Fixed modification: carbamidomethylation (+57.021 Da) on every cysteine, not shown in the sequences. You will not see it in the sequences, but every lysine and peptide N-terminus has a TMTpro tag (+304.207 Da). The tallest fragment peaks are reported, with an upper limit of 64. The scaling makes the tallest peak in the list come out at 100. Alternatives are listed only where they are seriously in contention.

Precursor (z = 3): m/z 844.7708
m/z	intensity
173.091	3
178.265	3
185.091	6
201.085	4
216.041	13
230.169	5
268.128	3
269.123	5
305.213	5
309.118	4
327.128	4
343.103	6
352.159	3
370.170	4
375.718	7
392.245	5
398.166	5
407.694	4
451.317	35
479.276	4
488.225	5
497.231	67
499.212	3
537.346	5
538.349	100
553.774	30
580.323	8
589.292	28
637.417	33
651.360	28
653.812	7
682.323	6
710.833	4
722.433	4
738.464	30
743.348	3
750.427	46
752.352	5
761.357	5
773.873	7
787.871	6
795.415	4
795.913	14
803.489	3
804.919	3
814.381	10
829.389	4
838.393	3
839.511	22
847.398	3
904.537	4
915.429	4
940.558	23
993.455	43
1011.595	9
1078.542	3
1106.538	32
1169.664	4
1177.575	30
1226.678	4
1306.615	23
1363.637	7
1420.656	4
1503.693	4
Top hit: SSTAVY[+79.9663]LAEGGTATTTVSK
How sure: high
Also possible: none in contention
Mods: phosphorylation on Y6
Elemental formula: C94[13C]14H181N22[15N]4O40P
Calculated mass: 2531.3017 Da
Precursor error: -4.4 ppm
Intensity explained: 65%
Cleavages seen: 18 of 18
Observed mass: 2531.291 Da
Order not shown by the fragments: none
Fragment annotation:
- 173.091: int(TA)
- 201.085: int(AE)
- 216.041: imm. Y(ph)
- 305.213: intact tag
- 343.103: int(VY[+79.9663])
- 392.245: b1
- 451.317: y1
- 479.276: b2
- 538.349: y2
- 580.323: b3
- 637.417: y3
- 651.360: b4
- 722.433: a5
- 738.464: y4
- 750.427: b5
- 839.511: y5
- 940.558: y6
- 993.455: b6
- 1011.595: y7
- 1078.542: a7
- 1106.538: b7
- 1169.664: y9
- 1177.575: b8
- 1226.678: y10
- 1306.615: b9
- 1363.637: b10
- 1420.656: b11
- 1503.693: b12-H2O

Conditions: Digestion enzyme: trypsin. MS2 fragmentation method: HCD.